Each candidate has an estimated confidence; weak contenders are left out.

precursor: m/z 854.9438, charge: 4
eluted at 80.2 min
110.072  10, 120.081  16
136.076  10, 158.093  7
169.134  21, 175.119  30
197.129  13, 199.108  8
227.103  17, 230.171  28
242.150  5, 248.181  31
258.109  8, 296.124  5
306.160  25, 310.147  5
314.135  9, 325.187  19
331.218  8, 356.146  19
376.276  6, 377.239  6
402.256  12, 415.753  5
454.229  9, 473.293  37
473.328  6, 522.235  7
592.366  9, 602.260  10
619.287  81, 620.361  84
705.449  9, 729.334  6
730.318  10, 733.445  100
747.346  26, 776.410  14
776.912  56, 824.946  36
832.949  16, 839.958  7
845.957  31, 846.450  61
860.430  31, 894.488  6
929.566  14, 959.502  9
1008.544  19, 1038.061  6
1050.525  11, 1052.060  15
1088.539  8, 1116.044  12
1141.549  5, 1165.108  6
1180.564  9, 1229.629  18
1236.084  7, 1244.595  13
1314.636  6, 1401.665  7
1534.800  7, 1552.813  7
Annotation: y1 +R (175.119), y2 +M (306.160), y4 +SE (522.235), y5 +P (619.287), y5++ (310.147), y6 +Q (747.346), y7 +L (860.430), y8 +V (959.502), y9 +E (1088.539), y11 +PE (1314.636), y12 +S (1401.665), y18++ (1050.525), y19++ +M (1116.044), y20++ +E (1180.564), y21++ +Q (1244.595), b1 +(tmt)-T (331.218), b2 +A (402.256), b3 +A (473.293), b4 +F (620.361), b5 +L (733.445), b7 +PV (929.566), b14++ (894.488), b16++ +VE (1008.544), b17++ +S (1052.060), b19++ +PE (1165.108), b20++ +E (1229.629), y1-NH3 (158.093), y5-NH3 (602.260), y6-H2O (729.334), y6-NH3 (730.318), y21-NH3++ (1236.084), a4 (592.366), a5 (705.449), int. PV-CO (169.134), int. PV (197.129), int. PE-CO (199.108), int. PE (227.103), int. LQ (242.150), int. QE (258.109), int. ESP-H2O (296.124), int. ESP (314.135), int. PVQ (325.187), int. PEE (356.146), int. PVQE (454.229), imm F (120.081), intact tag (230.171)
Leading candidate: (tmt)-TAAFLPVQEMSINRVESPEEVLQPSEMR
Certainty: 99%
Mods: a TMT 6/10/11-plex tag on the N-terminus; Chemical formula: C145[13C]4H243N38[15N]O48S2; Mass error: +4.2 ppm; Intensity explained: 72%; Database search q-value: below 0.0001; Taxon: Synechococcus sp.; Observed mass: 3415.746 Da

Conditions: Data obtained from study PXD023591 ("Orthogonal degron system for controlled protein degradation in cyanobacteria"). The sample comes from Synechococcus elongatus PCC 7942 = FACHB-805. Recorded for this sample: strain: PCC 7942; method: TMT labelling, nanoLC-MS/MS Q Exactive HF-X, HCD DDA; mixed conditions: uninduced, 2 h induced, 4 h induced degron system (3 replicates each). Peptides were generated by digestion with trypsin.